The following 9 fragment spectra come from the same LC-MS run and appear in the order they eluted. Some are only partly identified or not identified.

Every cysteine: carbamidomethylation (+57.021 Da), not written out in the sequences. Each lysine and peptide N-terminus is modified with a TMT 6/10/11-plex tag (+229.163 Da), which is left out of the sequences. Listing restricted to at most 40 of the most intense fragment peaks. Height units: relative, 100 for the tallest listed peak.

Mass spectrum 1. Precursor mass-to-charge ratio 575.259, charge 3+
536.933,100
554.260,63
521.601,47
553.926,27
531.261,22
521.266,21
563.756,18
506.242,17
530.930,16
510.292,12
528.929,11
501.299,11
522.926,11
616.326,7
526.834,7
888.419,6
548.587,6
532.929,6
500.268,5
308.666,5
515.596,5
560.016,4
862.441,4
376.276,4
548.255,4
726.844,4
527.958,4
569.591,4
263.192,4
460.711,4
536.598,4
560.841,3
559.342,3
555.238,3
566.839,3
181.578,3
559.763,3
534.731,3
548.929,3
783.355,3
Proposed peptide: M(+15.99)YNEHM(+15.99)NS(+79.97)K
Confidence: 0.90
Residues the ladder does not order: M1-E4, M6-S8
Assignments: precursor-64^3 = 553.93, y1 = 376.28, precursor-17^3 = 569.59, b5^2 = 460.71, y3-98 = 559.34, b4 = 783.36

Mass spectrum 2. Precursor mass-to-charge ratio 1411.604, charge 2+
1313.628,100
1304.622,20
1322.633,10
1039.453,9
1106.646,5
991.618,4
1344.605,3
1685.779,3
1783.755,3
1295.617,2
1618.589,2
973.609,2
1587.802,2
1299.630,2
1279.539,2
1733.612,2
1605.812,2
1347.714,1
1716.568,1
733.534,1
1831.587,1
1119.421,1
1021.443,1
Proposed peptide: NSSENYDNGS(+79.97)GS(+79.97)DDEEKK
Confidence: 0.55
Next best: NS(+79.97)SENYDNGSGS(+79.97)DDEEKK [0.15]; NSS(+79.97)ENYDNGSGS(+79.97)DDEEKK [0.15]
Too few site-determining ions to place the modification firmly.
Assignments, assuming the first: b7 = 1039.45, y5 = 1106.65, y4 = 991.62, y11-98 = 1685.78, y11 = 1783.76, b13-98 = 1618.59, y4-18 = 973.61, b10-98 = 1279.54, b14-98 = 1733.61, y8-98 = 1347.71, b13 = 1716.57, y2 = 733.53, b14 = 1831.59, b7-18 = 1021.44

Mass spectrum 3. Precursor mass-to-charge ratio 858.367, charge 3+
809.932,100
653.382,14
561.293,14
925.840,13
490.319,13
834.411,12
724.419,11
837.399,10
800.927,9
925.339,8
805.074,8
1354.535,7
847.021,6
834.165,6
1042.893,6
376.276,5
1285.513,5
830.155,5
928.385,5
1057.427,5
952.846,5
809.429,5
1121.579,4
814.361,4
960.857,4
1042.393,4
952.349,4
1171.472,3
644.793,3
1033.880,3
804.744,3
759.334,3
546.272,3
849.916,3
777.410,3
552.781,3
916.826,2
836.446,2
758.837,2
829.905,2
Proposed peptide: NNM(+15.99)CYENNS(+79.97)PGNEAYNK
Confidence: 0.99
Residues the ladder does not order: N1-Y5, P10-E13
Assignments: y3 = 653.38, y8^2 = 561.29, y2 = 490.32, y4 = 724.42, b9-98 = 1354.54, y1 = 376.28, b8 = 1285.51, b5 = 928.39, b6 = 1057.43, y8 = 1121.58, b7 = 1171.47, y9^2 = 644.79, y11^2 13C = 759.33, y8-17^2 = 552.78, y11^2 = 758.84

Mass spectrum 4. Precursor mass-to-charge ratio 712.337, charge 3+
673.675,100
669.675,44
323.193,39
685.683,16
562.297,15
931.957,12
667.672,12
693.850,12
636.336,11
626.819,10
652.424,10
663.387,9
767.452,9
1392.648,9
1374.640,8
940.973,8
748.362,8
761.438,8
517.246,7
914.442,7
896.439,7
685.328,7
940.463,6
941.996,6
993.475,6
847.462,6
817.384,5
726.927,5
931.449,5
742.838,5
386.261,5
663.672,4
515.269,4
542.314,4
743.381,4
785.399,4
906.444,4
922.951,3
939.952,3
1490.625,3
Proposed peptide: GVSS(+79.97)NEELSYDLSNRR
Confidence: 0.65
Next best: GVS(+79.97)SNEELSYDLSNRR [0.25]
Too few site-determining ions to place the modification firmly.
Assignments, assuming the first: y5^2 = 323.19, y9^2 = 562.30, b15-98^2 = 931.96, y10^2 = 626.82, b11-98 = 1392.65, y12^2 = 748.36, b7-98 = 914.44, y8-17 = 993.48, b2 = 386.26, y4-17 = 515.27, b4-98 = 542.31, y6-17 = 743.38, b6-98 = 785.40, y7-17 = 906.44, b11 = 1490.63

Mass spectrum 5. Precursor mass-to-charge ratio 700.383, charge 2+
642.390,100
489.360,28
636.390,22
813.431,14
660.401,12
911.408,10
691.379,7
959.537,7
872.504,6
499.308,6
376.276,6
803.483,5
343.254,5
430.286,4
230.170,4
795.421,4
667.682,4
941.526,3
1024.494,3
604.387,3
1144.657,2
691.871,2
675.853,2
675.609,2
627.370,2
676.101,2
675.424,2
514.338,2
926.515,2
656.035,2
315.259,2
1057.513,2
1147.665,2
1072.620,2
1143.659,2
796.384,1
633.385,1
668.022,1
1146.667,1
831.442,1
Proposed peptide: ISS(+79.97)QADIK
Confidence: 0.99
Residues the ladder does not order: none
Assignments: y2 = 489.36, b6-98 = 813.43, b6 = 911.41, precursor-18^2 = 691.38, y7-98 = 959.54, y6-98 = 872.50, b3-98 = 499.31, y1 = 376.28, y5 = 803.48, b1 = 343.25, b2 = 430.29, intact tag = 230.17, b7 = 1024.49, y3 = 604.39, precursor-17^2 = 691.87, b4-98 = 627.37, y4 = 675.42, b7-98 = 926.52, a1 = 315.26, y7 = 1057.51, b5 = 796.38

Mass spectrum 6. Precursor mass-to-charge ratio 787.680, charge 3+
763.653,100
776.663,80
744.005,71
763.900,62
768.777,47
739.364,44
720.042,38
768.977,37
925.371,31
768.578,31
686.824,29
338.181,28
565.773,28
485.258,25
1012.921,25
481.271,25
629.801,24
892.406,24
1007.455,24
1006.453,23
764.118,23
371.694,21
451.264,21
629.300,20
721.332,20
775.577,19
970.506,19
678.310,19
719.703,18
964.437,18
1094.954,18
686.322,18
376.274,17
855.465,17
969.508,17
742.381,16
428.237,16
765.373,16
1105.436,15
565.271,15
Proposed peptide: NHFNLNCQNS(+79.97)ENEIYR
Confidence: 0.99
Residues the ladder does not order: N1-H2, F3-N4, S10-E13, Y15-R16
Assignments: y2 = 338.18, b6^2 = 485.26, b2 = 481.27, b8^2 13C = 629.80, y7-98 = 892.41, y8-98 13C = 1007.46, y8-98 = 1006.45, b4^2 = 371.69, y3 = 451.26, b8^2 = 629.30, b6 13C = 970.51, b9^2 = 686.32, b5 = 855.47, b6 = 969.51, b4 = 742.38, b5^2 = 428.24, b7^2 = 565.27

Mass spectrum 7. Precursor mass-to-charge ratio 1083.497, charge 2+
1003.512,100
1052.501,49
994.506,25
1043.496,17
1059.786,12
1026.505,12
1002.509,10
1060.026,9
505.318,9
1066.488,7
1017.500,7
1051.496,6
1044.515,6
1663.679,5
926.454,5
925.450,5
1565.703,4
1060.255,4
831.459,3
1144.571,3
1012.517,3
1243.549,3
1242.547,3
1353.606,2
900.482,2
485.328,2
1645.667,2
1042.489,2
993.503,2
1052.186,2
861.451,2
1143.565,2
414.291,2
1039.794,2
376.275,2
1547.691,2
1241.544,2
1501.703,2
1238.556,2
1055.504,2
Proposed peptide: ALATMNS(+79.97)QDM(+15.99)ASDEK
Confidence: 0.90
Residues the ladder does not order: A1-L2, T4-N6, S7-D9, M10-D13
Assignments: y2 = 505.32, precursor-64^2 = 1051.50, y6 13C = 926.45, y6 = 925.45, b6 = 831.46, b9 13C2 = 1243.55, b9 13C = 1242.55, b7-98 = 900.48, b3 = 485.33, y6-64 = 861.45, b9-98 = 1143.57, b2 = 414.29, y1 = 376.28, b9 = 1241.54

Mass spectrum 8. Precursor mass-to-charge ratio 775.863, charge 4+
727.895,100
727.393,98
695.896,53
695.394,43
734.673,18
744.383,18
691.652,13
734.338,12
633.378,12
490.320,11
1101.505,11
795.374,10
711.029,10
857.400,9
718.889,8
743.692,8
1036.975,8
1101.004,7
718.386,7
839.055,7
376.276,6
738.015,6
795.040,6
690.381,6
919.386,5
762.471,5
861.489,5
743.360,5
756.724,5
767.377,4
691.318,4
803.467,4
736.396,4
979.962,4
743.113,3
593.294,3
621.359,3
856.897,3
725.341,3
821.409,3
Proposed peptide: AECTHENINREEPFDQIS(+79.97)MNK
Confidence: 0.90
Residues the ladder does not order: A1-E12, P13-S18
Assignments: y2 = 490.32, y1 = 376.28, y4-98 = 690.38, y5-98 = 803.47, y3 = 621.36, b12^2 = 856.90

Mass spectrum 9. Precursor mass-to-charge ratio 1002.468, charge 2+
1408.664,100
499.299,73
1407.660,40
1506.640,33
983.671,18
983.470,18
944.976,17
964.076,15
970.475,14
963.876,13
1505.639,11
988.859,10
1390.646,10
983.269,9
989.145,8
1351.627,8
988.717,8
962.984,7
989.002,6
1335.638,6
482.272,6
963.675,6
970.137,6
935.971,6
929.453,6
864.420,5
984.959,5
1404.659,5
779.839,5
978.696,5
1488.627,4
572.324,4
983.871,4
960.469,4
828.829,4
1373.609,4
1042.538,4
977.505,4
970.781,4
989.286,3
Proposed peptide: S(+79.97)SVSNNELSYDPINR
Confidence: 0.55
Next best: SSVS(+79.97)NNELSYDPINR [0.20]; SS(+79.97)VSNNELSYDPINR [0.15]
Too few site-determining ions to place the modification firmly.
Assignments, assuming the first: y4 = 499.30, b11-98 = 1407.66, b11 = 1505.64, y4-17 = 482.27, b7-98 = 929.45, y7 = 864.42, y12-17 = 1404.66, b11-17 = 1488.63, b4-98 = 572.32, y8-17 = 960.47, b10-17 = 1373.61, b8-98 = 1042.54, y8 = 977.51

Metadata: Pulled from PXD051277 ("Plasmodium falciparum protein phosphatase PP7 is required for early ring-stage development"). The sample was prepared from Plasmodium falciparum 3D7. Sample details: strain: 3D7 DiCre PP7-HA:loxP; material: schizonts (saponin-lysed parasite pellet); medium: RPMI 1640 with Albumax II in human erythrocytes; extract: SMOAC phosphopeptide enrichment, basic reversed-phase fractionation; tmt channels: vehicle (DMSO) vs rapamycin-induced PP7 disruption, 5 each; fraction: fraction 4. Enzyme used for proteolysis: trypsin. Acquisition details: instrument Orbitrap Eclipse, fragmentation CID.